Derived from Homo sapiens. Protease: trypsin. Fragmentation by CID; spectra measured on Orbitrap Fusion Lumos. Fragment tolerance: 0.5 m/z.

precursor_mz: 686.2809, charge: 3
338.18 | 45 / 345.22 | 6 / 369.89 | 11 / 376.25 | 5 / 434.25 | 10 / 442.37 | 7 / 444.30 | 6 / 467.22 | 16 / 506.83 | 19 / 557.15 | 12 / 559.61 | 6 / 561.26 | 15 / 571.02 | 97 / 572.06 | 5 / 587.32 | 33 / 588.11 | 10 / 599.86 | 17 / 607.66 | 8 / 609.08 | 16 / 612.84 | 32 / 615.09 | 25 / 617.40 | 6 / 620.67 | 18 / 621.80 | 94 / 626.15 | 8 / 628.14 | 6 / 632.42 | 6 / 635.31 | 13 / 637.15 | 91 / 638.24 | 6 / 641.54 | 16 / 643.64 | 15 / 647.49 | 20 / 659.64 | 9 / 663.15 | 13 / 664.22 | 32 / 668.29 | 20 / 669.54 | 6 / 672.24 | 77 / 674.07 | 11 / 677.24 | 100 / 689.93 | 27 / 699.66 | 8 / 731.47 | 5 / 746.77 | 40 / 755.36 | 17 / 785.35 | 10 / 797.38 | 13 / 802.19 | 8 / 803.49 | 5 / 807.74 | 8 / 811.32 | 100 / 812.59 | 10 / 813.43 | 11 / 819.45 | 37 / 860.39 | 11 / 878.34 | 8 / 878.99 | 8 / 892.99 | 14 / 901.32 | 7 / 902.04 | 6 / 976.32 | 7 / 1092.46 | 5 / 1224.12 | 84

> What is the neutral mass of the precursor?
2055.821 Da, i.e. (m/z − 1.00728) × 3.

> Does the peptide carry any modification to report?
Yes. To be listed: a TMT 6/10/11-plex tag on the N-terminus and phosphorylation on S8.

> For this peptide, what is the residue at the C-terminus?
Arginine (R).

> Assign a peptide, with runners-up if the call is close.
[+229.1629]-DSEEEFGS[+79.9663]ERDEYR
Certainty: 99%
Competing matches: nothing close

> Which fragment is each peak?
y2 338.18
b1 345.22
y5 2+ 369.89
y6 2+ 434.25
y3 467.22
b3 561.26
y9-H3PO4 2+ 571.02
y10-H3PO4 2+ 635.31
b4-H2O 672.24
b11-H3PO4 2+ 746.77
y13-H3PO4 2+ 807.74
b12-H3PO4 2+ 811.32
y12 2+ 813.43
b5 819.45
b12 2+ 860.39
b13-H3PO4 2+ 892.99
b8-H3PO4 1092.46

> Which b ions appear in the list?
b1, b3, b5 and b12.

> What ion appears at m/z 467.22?
Identity of m/z 467.22: y3 - the last 3 residues (EYR), charge 1+.

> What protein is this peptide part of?
Chromodomain-helicase-DNA-binding protein 3 (CHD3, Q12873), residues 72 to 85.

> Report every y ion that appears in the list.
y2, y3, y5, y6 and y12.